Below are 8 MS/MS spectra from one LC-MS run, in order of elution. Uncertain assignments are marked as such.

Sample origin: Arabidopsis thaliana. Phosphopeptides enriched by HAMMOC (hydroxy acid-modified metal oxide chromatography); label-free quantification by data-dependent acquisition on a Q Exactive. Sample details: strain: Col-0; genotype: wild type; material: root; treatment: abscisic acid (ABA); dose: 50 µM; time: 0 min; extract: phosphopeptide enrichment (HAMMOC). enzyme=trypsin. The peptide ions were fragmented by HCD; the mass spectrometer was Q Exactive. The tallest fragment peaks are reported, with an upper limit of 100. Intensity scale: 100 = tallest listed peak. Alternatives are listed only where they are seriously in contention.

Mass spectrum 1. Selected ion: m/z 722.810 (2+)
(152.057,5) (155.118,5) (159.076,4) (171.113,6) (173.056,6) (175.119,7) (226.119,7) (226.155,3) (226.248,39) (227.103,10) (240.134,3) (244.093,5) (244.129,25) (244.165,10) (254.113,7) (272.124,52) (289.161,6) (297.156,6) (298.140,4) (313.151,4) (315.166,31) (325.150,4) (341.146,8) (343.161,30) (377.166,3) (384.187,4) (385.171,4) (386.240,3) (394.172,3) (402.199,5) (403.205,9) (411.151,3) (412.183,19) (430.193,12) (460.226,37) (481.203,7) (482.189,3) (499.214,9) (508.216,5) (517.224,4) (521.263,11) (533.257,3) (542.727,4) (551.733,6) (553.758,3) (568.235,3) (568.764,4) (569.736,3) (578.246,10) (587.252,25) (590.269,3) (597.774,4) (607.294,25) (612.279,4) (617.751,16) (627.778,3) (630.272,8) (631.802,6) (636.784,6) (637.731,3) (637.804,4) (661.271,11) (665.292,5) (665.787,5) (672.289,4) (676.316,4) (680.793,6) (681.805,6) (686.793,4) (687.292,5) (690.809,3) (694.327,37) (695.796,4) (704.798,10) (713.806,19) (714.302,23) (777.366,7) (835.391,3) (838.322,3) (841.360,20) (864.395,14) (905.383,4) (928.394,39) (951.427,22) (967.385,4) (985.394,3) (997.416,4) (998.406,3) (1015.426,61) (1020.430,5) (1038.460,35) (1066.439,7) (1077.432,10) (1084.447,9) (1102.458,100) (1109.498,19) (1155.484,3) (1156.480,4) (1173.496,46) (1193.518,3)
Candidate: AAEASSPPY[Phospho]QTSR
Chance of being right: 99%
Competing matches: none in contention
Intensity explained: 50% | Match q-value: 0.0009
Peak assignments: {"159.08": "internal AS", "175.12": "y1", "244.13": "a3", "254.11": "b3-18", "272.12": "b3", "315.17": "a4", "325.15": "b4-18", "343.16": "b4", "402.20": "a5", "412.18": "b5-18", "430.19": "b5", "499.21": "b6-18", "508.22": "y8^2+", "517.22": "b6", "542.73": "y9-18^2+", "551.73": "y9^2+", "578.25": "y10-18^2+", "587.25": "y10^2+", "687.29": "y12^2+", "713.81": "precursor-18^2+", "714.30": "precursor-17^2+", "928.39": "y7", "997.42": "y8-18", "998.41": "y8-17", "1015.43": "y8", "1084.45": "y9-18", "1102.46": "y9", "1155.48": "y10-18", "1156.48": "y10-18 M+1", "1173.50": "y10"}

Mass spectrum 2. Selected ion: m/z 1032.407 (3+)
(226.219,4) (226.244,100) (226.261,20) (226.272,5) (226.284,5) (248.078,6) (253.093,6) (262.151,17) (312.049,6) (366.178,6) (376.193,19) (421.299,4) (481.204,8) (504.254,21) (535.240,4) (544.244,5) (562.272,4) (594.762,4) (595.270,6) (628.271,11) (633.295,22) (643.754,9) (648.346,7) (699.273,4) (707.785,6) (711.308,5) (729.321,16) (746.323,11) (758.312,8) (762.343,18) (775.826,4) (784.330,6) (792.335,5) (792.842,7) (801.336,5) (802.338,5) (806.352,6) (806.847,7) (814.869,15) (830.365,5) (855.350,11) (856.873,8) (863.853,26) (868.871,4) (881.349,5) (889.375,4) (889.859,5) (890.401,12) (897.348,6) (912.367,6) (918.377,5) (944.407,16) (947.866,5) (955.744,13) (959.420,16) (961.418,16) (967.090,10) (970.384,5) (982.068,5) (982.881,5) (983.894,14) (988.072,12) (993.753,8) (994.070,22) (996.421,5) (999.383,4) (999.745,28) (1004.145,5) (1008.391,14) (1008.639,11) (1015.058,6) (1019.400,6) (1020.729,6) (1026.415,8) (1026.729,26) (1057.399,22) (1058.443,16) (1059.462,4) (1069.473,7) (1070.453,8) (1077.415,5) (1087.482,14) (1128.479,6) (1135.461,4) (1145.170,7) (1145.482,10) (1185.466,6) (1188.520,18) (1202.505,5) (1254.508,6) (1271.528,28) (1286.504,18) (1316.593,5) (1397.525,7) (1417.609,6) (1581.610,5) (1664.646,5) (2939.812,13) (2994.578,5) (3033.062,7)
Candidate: LDHDFTTNNSGS[Phospho]PNTQTQS[Phospho]QEEQNSR
Chance of being right: 99%
Competing matches: none in contention
Intensity explained: 52% | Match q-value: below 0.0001 | Organism: Arabidopsis thaliana
Peak assignments: {"253.09": "internal DH", "262.15": "y2", "366.18": "b3", "376.19": "y3", "481.20": "b4", "504.25": "y4", "544.24": "y9-98^2+", "594.76": "y10-98^2+", "628.27": "b5", "633.30": "y5", "643.75": "y10^2+", "699.27": "y11-17^2+", "707.79": "y11^2+", "711.31": "b6-18", "729.32": "b6", "758.31": "y12^2+", "762.34": "y6", "792.34": "b15-98^2+", "792.84": "b15-98^2+ M+1", "814.87": "y14-98^2+", "830.37": "b7", "855.35": "y14-17^2+", "863.85": "y14^2+", "890.40": "y7", "944.41": "b8", "959.42": "y8-98", "970.38": "y17-98^2+", "999.75": "precursor-98^3+", "1026.42": "precursor-18^3+", "1026.73": "precursor-17^3+", "1057.40": "y8", "1058.44": "b9", "1087.48": "y9-98", "1128.48": "b10-17", "1145.48": "b10", "1185.47": "y9", "1188.52": "y10-98", "1202.51": "b11", "1271.53": "b12-98", "1286.50": "y10", "1316.59": "y11-98", "1397.53": "y11-17", "1417.61": "y12-98", "1664.65": "b15-17"}

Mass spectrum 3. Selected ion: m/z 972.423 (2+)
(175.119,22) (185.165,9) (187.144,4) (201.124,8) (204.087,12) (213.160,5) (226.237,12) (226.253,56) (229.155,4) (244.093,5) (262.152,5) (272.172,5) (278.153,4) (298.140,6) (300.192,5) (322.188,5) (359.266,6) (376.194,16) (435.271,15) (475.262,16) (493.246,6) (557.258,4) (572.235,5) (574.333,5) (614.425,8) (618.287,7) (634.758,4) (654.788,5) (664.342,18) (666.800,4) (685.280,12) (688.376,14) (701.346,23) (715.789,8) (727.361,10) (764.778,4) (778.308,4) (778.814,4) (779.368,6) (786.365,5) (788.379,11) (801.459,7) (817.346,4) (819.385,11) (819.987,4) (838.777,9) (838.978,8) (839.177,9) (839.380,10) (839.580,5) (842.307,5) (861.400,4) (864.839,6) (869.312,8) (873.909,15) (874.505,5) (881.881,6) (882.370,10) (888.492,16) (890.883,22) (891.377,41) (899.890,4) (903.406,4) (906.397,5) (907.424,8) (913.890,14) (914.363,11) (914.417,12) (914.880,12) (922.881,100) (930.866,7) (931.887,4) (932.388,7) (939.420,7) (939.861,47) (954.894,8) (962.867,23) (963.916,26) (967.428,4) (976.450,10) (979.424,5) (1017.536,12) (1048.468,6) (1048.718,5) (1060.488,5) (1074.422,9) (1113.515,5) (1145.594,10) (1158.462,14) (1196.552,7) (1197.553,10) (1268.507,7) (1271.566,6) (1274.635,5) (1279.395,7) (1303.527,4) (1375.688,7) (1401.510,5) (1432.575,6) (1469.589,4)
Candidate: GTNS[Phospho]ETEQESLNVVNSR
Chance of being right: 85%
Competing matches: GT[Phospho]NSETEQESLNVVNSR (prob. 10%)
These differ only in where the modification sits.
Intensity explained: 16%
Peak assignments for the leading candidate: {"175.12": "y1", "262.15": "y2", "376.19": "y3", "475.26": "y4", "572.24": "b6-98", "574.33": "y5", "688.38": "y6", "801.46": "y7", "888.49": "y8", "963.92": "precursor-17^2+", "1017.54": "y9", "1145.59": "y10", "1274.64": "y11", "1375.69": "y12", "1469.59": "b13"}

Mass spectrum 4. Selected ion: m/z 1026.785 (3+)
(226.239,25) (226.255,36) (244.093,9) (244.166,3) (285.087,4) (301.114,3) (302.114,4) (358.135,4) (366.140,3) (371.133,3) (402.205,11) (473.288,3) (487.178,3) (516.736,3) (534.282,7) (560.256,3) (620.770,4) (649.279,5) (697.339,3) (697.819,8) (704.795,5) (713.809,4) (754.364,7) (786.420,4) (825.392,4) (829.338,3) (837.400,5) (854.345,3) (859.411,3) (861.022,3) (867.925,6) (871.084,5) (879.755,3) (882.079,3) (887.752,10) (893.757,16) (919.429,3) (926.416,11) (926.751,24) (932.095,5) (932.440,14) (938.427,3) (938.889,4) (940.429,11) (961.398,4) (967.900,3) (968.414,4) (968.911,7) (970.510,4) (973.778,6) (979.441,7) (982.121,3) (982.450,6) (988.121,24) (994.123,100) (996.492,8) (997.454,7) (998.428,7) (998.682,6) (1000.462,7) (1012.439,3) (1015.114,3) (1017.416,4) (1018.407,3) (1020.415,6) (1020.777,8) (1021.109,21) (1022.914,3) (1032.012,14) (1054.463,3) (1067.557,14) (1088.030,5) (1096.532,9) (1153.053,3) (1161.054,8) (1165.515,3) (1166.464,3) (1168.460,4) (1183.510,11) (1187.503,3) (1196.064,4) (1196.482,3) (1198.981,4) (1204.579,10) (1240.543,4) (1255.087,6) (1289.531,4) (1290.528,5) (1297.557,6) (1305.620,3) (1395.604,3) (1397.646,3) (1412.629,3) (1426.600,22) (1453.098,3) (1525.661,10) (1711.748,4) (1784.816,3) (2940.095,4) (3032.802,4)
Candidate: WDS[Phospho]TTSEEAKENLIFQSGGDREEVDR
Chance of being right: 95%
Competing matches: none in contention
Intensity explained: 39% | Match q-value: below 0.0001
Peak assignments: {"302.11": "b2", "371.13": "b3-98", "402.21": "y6^2+", "516.74": "y9^2+", "560.26": "y10^2+", "697.82": "y12^2+", "754.36": "y13^2+", "859.41": "y15-17^2+", "867.93": "y15^2+", "926.42": "y24^3+", "926.75": "y24^3+ M+1", "932.44": "y16^2+", "994.12": "precursor-98^3+", "996.49": "y17^2+", "1020.78": "precursor-18^3+", "1021.11": "precursor-17^3+", "1032.01": "y18^2+", "1096.53": "y19^2+", "1161.05": "y20^2+", "1196.06": "y21-17^2+", "1204.58": "y21^2+", "1255.09": "y22^2+", "1305.62": "y23^2+", "1397.65": "y25-98^2+"}

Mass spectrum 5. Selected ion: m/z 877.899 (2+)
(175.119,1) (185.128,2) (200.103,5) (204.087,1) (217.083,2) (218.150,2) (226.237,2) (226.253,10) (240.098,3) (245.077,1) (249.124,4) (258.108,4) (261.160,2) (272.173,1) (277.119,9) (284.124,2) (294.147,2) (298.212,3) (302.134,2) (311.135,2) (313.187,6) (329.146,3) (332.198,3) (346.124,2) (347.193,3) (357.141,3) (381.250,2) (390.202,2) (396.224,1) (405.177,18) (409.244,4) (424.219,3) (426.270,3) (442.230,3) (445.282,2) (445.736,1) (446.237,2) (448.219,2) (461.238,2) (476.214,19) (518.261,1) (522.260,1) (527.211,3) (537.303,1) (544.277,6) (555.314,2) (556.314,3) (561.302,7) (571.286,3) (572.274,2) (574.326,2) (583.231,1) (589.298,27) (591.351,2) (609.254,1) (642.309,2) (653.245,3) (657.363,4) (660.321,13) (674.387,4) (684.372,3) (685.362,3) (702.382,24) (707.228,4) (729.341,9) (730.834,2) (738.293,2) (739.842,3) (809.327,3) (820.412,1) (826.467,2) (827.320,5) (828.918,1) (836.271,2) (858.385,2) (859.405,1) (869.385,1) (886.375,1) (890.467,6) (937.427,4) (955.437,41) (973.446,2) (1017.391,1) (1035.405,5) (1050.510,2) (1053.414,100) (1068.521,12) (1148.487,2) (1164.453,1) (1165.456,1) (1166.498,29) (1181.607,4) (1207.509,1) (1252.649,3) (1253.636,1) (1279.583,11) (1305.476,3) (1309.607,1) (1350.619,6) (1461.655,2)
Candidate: FEQALLPES[Phospho]PTDEAK
Chance of being right: 99%
Competing matches: none in contention
Intensity explained: 79% | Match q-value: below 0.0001
Peak assignments: {"185.13": "internal AL", "200.10": "internal QA", "217.08": "internal TD", "218.15": "y2", "240.10": "internal EQ-18", "245.08": "internal DE", "249.12": "a2", "258.11": "internal EQ", "277.12": "b2", "298.21": "internal ALL", "311.14": "internal EQA-18", "313.19": "internal QAL", "329.15": "internal EQA", "346.12": "internal TDE", "347.19": "y3", "405.18": "b3", "426.27": "internal QALL", "442.23": "internal EQAL", "448.22": "a4", "476.21": "b4", "527.21": "y9^2+", "561.30": "a5", "571.29": "b5-18", "572.27": "b5-17", "589.30": "b5", "642.31": "y6-18", "660.32": "y6", "674.39": "a6", "684.37": "b6-18", "685.36": "b6-17", "702.38": "b6", "707.23": "internal PES[Phospho]PTD", "729.34": "y7-98", "730.83": "y13-18^2+", "739.84": "y13^2+", "827.32": "y7", "858.39": "y8-98", "869.39": "precursor-17^2+", "955.44": "y9-98", "1035.41": "y9-18", "1053.41": "y9", "1068.52": "y10-98", "1148.49": "y10-18", "1166.50": "y10", "1181.61": "y11-98", "1252.65": "y12-98", "1279.58": "y11", "1350.62": "y12", "1461.66": "y13-17"}

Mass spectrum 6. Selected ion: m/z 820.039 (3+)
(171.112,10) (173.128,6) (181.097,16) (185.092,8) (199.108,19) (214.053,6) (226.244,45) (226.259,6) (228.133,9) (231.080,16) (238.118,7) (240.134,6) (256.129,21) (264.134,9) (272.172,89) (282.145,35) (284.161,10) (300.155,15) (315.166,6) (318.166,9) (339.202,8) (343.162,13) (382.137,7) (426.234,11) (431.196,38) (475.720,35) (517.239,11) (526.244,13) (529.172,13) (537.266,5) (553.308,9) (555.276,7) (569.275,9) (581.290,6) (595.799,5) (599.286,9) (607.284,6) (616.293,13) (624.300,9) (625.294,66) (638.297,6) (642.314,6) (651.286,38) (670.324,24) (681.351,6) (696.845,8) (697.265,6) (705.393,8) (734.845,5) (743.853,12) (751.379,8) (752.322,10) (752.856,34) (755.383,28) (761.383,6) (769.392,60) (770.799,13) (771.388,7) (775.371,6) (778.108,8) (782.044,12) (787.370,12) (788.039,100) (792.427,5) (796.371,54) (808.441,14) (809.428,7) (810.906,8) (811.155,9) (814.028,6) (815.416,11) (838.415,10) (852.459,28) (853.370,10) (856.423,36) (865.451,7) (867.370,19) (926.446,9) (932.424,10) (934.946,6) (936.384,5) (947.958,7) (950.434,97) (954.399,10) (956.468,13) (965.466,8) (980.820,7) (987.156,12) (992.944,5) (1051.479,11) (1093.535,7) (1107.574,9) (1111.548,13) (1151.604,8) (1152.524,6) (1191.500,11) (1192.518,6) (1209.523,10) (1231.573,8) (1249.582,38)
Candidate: S[Phospho]LTM[Oxidation]PAAVSPGTPTTPTTPTT[Phospho]PR
Chance of being right: 80%
Competing matches: S[Phospho]LTM[Oxidation]PAAVSPGTPTTPTTPT[Phospho]TPR (prob. 10%); SLT[Phospho]M[Oxidation]PAAVSPGTPTTPTTPTT[Phospho]PR (prob. 10%)
These differ only in where the modification sits.
Peak assignments for the leading candidate: {"171.11": "internal AV", "181.10": "internal TP-18", "185.09": "internal SP", "199.11": "internal TP", "238.12": "internal PGT-18", "240.13": "internal PAA", "256.13": "internal PGT", "272.17": "y2", "282.15": "internal TPT-18", "284.16": "b3-98", "300.16": "internal TPT", "339.20": "internal PAAV", "343.16": "internal SPGT", "382.14": "b3", "426.23": "internal PAAVS", "431.20": "b4-98", "475.72": "y8^2+", "517.24": "y9-18^2+", "526.24": "y9^2+", "529.17": "b4", "553.31": "y5-98", "555.28": "internal PGTPTT", "599.29": "b6-98", "616.29": "y11-18^2+", "625.29": "y11^2+", "651.29": "y5", "670.32": "b7-98", "697.27": "b6", "743.85": "y14-18^2+", "752.86": "y14^2+", "769.39": "b8-98", "787.37": "precursor-98^3+", "796.37": "y15^2+", "814.03": "precursor-18^3+", "852.46": "y8-98", "856.42": "b9-98", "867.37": "b8", "932.42": "y8-18", "936.38": "b9-18", "950.43": "y8", "954.40": "b9", "956.47": "y19-18^2+", "965.47": "y19^2+", "1051.48": "y9", "1111.55": "b12-98", "1151.60": "y11-98", "1152.52": "y10", "1191.50": "b12-18", "1209.52": "b12", "1231.57": "y11-18", "1249.58": "y11"}

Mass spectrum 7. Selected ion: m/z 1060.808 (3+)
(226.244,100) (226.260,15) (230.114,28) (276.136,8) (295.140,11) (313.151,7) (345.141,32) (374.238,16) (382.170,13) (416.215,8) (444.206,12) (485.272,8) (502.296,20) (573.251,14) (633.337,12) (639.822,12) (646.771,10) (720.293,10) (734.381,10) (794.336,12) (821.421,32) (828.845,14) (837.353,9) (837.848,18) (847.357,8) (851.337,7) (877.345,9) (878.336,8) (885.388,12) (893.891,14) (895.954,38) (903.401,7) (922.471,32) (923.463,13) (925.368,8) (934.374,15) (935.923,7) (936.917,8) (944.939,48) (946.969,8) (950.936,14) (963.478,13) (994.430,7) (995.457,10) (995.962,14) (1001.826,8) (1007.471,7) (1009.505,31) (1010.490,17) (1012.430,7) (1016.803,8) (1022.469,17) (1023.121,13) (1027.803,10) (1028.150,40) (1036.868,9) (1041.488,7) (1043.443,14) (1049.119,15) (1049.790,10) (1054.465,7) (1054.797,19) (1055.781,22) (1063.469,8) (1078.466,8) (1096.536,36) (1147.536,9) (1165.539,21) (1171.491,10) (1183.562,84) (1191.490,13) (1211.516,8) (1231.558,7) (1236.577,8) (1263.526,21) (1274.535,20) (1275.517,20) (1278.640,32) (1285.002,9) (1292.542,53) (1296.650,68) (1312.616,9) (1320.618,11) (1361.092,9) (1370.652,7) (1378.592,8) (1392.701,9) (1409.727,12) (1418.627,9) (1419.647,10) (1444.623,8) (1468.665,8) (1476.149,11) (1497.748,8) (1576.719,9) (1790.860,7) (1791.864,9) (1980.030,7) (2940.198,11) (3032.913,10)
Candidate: TQDVEM[Oxidation]KDNNTPSQS[Phospho]IISSSTSTMQNLK
Chance of being right: 50%
Competing matches: TQDVEM[Oxidation]KDNNTPS[Phospho]QSIISSSTSTMQNLK (prob. 45%)
These differ only in where the modification sits.
Peak assignments for the leading candidate: {"230.11": "b2", "276.14": "internal M[Oxidation]K", "295.14": "internal NTP-18", "313.15": "internal NTP", "345.14": "b3", "374.24": "y3", "416.22": "a4", "444.21": "b4", "485.27": "y4-17", "502.30": "y4", "573.25": "b5", "633.34": "y5", "639.82": "y12-18^2+", "646.77": "b11^2+", "720.29": "b6", "734.38": "y6", "794.34": "b14-17^2+", "821.42": "y7", "837.35": "b15-98^2+", "877.35": "b15-18^2+", "893.89": "b16-98^2+", "895.95": "y17-98^2+", "922.47": "y8", "934.37": "b16-17^2+", "935.92": "y17-18^2+", "944.94": "y17^2+", "995.46": "y18^2+", "995.96": "y18^2+ M+1", "1009.51": "y9", "1028.15": "precursor-98^3+", "1054.80": "precursor-18^3+", "1096.54": "y10", "1165.54": "y11-18", "1171.49": "b21-18^2+", "1183.56": "y11", "1191.49": "b10", "1274.54": "b23^2+", "1275.52": "b11-17", "1278.64": "y12-18", "1292.54": "b11", "1296.65": "y12", "1392.70": "y13-17", "1409.73": "y13", "1418.63": "y25^2+", "1468.67": "b27-98^2+", "1476.15": "y26^2+", "1576.72": "y14", "1790.86": "y17-98", "1791.86": "y17-98 M+1"}

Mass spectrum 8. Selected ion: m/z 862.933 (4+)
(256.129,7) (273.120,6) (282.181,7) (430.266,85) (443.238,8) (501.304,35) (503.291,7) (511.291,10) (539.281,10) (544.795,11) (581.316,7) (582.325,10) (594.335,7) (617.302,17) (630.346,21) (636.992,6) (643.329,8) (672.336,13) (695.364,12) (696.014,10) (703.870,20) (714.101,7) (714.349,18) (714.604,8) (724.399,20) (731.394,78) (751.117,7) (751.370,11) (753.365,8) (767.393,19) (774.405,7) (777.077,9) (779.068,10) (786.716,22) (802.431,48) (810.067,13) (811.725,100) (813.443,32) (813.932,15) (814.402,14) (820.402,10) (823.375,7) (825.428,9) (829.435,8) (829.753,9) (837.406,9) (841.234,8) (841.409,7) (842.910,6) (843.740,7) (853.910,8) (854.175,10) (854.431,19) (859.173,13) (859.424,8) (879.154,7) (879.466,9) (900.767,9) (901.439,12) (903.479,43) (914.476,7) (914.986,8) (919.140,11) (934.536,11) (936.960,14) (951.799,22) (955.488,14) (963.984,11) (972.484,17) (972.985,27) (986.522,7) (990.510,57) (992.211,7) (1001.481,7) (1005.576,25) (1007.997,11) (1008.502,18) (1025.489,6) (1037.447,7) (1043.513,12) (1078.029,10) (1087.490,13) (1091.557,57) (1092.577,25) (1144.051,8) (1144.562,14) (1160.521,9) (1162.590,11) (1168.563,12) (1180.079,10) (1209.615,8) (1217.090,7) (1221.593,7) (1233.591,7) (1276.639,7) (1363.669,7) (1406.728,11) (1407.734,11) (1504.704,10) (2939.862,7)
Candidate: GKPLEQAPLAS[Phospho]SSSAPSLAAAASNATSTATEAPSVK
Chance of being right: 45%
Competing matches: GKPLEQAPLASS[Phospho]SSAPSLAAAASNATSTATEAPSVK (prob. 35%); GKPLEQAPLASSS[Phospho]SAPSLAAAASNATSTATEAPSVK (prob. 10%)
These differ only in where the modification sits.
Peak assignments for the leading candidate: {"256.13": "internal SAP", "273.12": "internal ASN", "282.18": "internal APL", "430.27": "y4", "443.24": "y9-18^2+", "501.30": "y5", "503.29": "b10^2+", "511.29": "internal PSLAAA", "539.28": "internal PLEQA", "581.32": "b12-98^2+", "630.35": "y6", "703.87": "b15-98^2+", "724.40": "b7", "731.39": "y7", "802.43": "y8", "901.44": "b18^2+", "903.48": "y9", "934.54": "b9", "936.96": "b19^2+", "963.98": "y21-18^2+", "972.48": "b20^2+", "972.99": "b20^2+ M+1", "990.51": "y10", "1005.58": "b10", "1008.00": "b21^2+", "1008.50": "b21^2+ M+1", "1043.51": "b22^2+", "1078.03": "b23-18^2+", "1091.56": "y11", "1144.05": "b24^2+", "1144.56": "b24^2+ M+1", "1162.59": "y12", "1276.64": "y13", "1363.67": "y14", "1406.73": "b15-98", "1407.73": "b15-98 M+1", "1504.70": "b15"}